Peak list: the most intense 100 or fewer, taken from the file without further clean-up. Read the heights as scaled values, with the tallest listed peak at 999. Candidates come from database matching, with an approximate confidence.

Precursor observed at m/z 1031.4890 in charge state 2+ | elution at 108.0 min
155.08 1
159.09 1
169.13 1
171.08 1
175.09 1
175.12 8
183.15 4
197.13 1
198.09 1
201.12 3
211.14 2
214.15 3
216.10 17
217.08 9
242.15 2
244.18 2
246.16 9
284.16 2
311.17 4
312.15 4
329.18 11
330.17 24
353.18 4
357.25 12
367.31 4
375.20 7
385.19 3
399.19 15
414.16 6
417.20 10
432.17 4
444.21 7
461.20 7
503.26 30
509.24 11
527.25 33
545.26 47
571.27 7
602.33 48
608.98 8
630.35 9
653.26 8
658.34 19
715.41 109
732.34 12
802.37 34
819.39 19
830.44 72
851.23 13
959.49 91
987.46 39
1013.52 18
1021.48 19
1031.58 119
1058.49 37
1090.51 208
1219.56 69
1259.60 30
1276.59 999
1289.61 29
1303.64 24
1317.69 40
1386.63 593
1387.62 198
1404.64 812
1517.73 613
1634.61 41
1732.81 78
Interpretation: TDISQIQGEMEDIVQEAR (0.99)
Molecular formula: C84H140N24O34S
Theoretical neutral mass: 2060.9684 Da
Cleavages seen: 16 of 17
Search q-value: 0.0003
Neutral mass: 2060.963 Da
Peptide ends: one end was not made by the enzyme
Fragment matches: 175.12 is y1 | 246.16 is y2 | 375.20 is y3 | 503.26 is y4 | 602.33 is y5 | 715.41 is y6 | 830.44 is y7 | 959.49 is y8 | 1090.51 is y9 | 1219.56 is y10 | 1276.59 is y11 | 1404.64 is y12 | 1517.73 is y13 | 1732.81 is y15 | 217.08 is b2 | 330.17 is b3 | 417.20 is b4 | 545.26 is b5 | 658.34 is b6 | 1386.63 is y12-H2O | 312.15 is b3-H2O | 399.19 is b4-H2O | 527.25 is b5-H2O | 630.35 is a6 | 198.09 is internal SQ-H2O | 201.12 is internal IS | 214.15 is internal QI-CO | 216.10 is internal SQ | 242.15 is internal QI | 311.17 is internal ISQ-H2O | 329.18 is internal ISQ | 444.21 is internal DISQ | 1387.62 is y12-H2O M+1

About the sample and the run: The biological material was derived from Mus musculus. Sample details: strain: CBB6F1; material: mandible (dentary); genotype: wild type; treatment: post-mortem at 21 °C; time: 24 h post-mortem. The peptides come from proteins digested with trypsin. The spectra were recorded on Q Exactive.